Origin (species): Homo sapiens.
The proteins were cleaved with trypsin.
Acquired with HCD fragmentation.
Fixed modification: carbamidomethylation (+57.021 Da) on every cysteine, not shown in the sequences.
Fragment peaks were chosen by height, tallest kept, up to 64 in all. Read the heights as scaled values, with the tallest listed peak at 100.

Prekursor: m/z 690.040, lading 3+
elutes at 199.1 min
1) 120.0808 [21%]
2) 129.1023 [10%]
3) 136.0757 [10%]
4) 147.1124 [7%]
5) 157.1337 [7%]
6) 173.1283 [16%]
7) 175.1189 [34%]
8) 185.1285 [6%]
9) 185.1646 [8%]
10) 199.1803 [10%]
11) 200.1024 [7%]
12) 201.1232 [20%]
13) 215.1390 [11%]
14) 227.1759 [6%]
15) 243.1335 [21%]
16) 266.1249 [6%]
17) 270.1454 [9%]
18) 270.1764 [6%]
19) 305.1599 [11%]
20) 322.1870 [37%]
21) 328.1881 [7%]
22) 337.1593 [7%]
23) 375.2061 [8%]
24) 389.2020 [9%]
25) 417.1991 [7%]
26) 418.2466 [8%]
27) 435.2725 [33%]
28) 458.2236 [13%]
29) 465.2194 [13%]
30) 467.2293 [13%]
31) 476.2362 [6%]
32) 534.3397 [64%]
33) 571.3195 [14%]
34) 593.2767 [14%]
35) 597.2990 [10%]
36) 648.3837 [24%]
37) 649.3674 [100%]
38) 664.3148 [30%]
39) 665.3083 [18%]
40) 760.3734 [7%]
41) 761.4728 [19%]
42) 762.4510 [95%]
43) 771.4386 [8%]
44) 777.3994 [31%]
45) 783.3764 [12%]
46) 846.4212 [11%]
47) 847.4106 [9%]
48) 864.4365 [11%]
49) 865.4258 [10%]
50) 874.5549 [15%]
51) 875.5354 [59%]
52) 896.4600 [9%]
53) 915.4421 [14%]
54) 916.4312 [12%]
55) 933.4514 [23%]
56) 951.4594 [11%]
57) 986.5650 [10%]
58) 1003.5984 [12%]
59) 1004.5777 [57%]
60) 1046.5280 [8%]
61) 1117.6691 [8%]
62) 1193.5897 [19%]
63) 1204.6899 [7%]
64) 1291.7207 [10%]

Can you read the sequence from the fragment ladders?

Given a precursor m/z of 690.040 and a charge of 3+, the neutral mass equals 2067.098 Da.

Here is the y series, read from the C-terminus and starting from water plus a proton (19.018):
y1 175.1189: +156.1011 = R
y2 322.1870: +147.0681 = F
y3 435.2725: +113.0855 = L/I
y4 534.3397: +99.0672 = V
y5 649.3674: +115.0277 = perhaps D
y6 762.4510: +113.0836 = L/I
y7 875.5354: +113.0844 = L/I
y8 1004.5777: +129.0423 = E
y9 1117.6691: +113.0914 = L/I
y10 1204.6899: +87.0208 = S
y11 1291.7207: +87.0308 = S
How far from the last y ion to MH+? 776.38 = an unread stretch

For the b series, read from the N-terminus and start from a proton (1.007):
b2 200.1024: +199.0951 = a mass that would fit A + Q
b3 337.1593: +137.0569 = H
b4 465.2194: +128.0601 = Q
b5 593.2767: +128.0573 = Q
b6 664.3148: +71.0381 = A
b7 777.3994: +113.0846 = L/I
b8 864.4365: +87.0371 = S
b9 951.4594: +87.0229 = S
b11 1193.5897: +242.1303 = a mass that would fit E + L/I, or K + N

That gives <gap 199.0951>HQQALSSLELL<gap 115.0277>VLFR; these steps do not settle the rest. Any L could be I.

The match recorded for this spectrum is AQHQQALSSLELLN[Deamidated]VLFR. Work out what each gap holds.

AQ accounts for the 199.0951 gap (calc. 199.096).
N[Deamidated] accounts for the 115.0277 gap (calc. 115.027).
Calculated mass 2067.111 Da; observed 2067.098 Da.

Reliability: confident
Ions assigned: 120.0808 [immonium F]; 157.1337 [internal AL-CO]; 173.1283 [internal LS-CO]; 175.1189 [y1]; 185.1285 [internal AL]; 199.1803 [internal LL-CO]; 200.1024 [b2]; 201.1232 [internal LS]; 215.1390 [internal LE-CO]; 227.1759 [internal LL]; 243.1335 [internal LE]; 266.1249 [internal QH]; 305.1599 [y2-NH3]; 322.1870 [y2]; 328.1881 [internal LN[Deamidated]V]; 337.1593 [b3]; 389.2020 [b7^2]; 417.1991 [internal SSLE]; 418.2466 [y3-NH3]; 435.2725 [y3]; 465.2194 [b4]; 467.2293 [b9-H2O^2]; 476.2362 [b9^2]; 534.3397 [y4]; 593.2767 [b5]; 597.2990 [b11^2]; 649.3674 [y5]; 664.3148 [b6]; 760.3734 [b7-NH3]; 762.4510 [y6]; 777.3994 [b7]; 846.4212 [b8-H2O]; 847.4106 [b8-NH3]; 864.4365 [b8]; 875.5354 [y7]; 933.4514 [b9-H2O]; 951.4594 [b9]; 986.5650 [y8-H2O]; 1004.5777 [y8]; 1046.5280 [b10-H2O]; 1117.6691 [y9]; 1193.5897 [b11]; 1204.6899 [y10]; 1291.7207 [y11]